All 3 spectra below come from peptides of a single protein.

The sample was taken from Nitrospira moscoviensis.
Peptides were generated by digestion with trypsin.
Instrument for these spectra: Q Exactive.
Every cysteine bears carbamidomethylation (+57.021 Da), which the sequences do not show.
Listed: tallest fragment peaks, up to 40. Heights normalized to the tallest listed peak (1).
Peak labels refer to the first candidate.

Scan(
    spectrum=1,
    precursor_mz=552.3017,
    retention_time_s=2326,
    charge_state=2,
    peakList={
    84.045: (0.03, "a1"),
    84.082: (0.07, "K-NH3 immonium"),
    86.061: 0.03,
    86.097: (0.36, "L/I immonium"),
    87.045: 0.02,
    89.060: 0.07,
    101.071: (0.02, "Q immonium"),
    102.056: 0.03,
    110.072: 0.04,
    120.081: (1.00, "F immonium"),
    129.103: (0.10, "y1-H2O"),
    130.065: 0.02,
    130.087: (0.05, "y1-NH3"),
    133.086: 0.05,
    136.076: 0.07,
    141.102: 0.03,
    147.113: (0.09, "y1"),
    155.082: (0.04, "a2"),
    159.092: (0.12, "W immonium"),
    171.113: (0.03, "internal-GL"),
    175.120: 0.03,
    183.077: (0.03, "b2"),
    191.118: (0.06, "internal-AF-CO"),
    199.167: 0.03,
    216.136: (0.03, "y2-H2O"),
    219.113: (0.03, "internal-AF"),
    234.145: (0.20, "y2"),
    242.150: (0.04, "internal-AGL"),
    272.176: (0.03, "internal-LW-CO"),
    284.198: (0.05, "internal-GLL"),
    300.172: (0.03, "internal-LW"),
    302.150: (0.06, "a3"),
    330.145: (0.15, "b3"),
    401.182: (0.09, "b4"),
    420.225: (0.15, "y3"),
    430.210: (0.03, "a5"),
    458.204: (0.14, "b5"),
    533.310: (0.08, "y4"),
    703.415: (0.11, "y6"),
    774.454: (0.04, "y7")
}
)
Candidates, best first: {"[-17.0265]-QAFAGLLWSK": 0.99}

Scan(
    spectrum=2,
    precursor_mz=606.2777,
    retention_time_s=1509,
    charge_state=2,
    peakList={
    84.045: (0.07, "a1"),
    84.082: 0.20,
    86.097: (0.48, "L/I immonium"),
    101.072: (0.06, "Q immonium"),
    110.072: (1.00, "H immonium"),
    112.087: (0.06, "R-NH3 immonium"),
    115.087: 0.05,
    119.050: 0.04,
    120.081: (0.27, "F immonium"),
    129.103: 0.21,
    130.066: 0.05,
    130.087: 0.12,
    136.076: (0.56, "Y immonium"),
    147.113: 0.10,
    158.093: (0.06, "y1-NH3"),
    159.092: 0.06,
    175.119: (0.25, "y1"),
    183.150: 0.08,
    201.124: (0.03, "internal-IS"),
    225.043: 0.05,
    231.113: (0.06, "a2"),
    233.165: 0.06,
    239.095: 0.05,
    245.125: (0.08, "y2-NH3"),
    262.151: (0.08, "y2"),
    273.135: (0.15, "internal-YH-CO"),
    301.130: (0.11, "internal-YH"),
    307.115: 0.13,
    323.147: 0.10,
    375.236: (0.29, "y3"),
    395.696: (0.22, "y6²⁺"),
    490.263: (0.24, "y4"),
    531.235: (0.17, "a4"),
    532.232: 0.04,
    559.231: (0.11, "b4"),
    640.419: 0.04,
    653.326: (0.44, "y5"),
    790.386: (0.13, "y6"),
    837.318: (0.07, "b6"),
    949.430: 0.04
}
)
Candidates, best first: {"[-17.0265]-QFYHYDISR": 0.99}

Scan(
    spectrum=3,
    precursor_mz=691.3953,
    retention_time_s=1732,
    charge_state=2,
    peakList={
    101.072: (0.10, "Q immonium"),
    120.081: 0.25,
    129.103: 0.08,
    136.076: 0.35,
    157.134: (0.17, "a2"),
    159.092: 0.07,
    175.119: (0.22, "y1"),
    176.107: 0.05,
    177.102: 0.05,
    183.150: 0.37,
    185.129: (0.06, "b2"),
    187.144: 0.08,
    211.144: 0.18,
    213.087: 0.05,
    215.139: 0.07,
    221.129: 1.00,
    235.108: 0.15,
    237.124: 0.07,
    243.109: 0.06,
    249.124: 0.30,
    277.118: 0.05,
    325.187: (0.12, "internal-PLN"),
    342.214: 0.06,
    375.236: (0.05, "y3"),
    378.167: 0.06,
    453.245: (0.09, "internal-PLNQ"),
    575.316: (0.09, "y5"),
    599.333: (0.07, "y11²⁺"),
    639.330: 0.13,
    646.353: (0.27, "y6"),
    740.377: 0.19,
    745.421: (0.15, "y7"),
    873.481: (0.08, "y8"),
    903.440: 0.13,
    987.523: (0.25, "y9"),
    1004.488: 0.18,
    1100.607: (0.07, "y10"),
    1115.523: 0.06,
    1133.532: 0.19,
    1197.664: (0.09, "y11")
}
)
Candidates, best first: {"AIPLNQVAAELSR": 0.99}
Probable second peptide in the scan: TFETYTGYLMR/2 at m/z 691.33, with 249.124 b2; 378.167 b3; 639.330 y5; 740.377 y6; 903.440 y7; 1004.488 y8; 1133.532 y9

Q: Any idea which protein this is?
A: Mannosylglycerate hydrolase MGH1-like glycoside hydrolase domain-containing protein (NITMOv2_0996, A0A0K2G902).

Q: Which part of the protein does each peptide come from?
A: QAFAGLLWSK (378-387), QFYHYDISR (388-396), AIPLNQVAAELSR (812-824).

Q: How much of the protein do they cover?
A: Residues covered: 32; residues in the protein: 892; coverage: 4%.